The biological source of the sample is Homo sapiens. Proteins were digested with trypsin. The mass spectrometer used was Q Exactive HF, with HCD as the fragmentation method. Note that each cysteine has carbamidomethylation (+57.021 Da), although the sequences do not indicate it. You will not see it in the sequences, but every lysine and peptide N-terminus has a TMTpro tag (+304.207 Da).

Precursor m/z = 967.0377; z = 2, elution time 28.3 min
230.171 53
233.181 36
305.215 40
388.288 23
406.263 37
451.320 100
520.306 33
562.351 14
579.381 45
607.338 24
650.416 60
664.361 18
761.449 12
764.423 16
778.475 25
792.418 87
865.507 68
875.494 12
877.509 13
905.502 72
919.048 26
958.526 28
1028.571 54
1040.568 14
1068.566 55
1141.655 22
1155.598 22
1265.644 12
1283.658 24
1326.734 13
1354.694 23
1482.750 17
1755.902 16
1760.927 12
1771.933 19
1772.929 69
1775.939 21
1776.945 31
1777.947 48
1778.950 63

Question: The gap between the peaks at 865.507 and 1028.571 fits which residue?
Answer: Subtraction gives 163.064, which matches the residue mass of tyrosine (Y) (163.063).

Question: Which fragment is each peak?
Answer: tag ion 305.215, b1 406.263, y1 451.320, b2 520.306, y2-NH3 562.351, y2 579.381, b3 607.338, y3 650.416, b4 664.361, y4-NH3 761.449, a5 764.423, y4 778.475, b5 792.418, y5 865.507, a6 877.509, b6 905.502, p-NH3++ 958.526, y6 1028.571, a7 1040.568, b7 1068.566, y7 1141.655, b8 1155.598, b9-H2O 1265.644, b9 1283.658, y9 1326.734, b10 1354.694, b11 1482.750

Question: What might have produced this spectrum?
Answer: TNSGQLYSQAQK
Match confidence: 0.99

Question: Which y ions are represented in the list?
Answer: y1, y2, y3, y4, y5, y6, y7 and y9.

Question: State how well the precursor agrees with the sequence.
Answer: Error +2.4 ppm vs. calculated m/z 967.0354.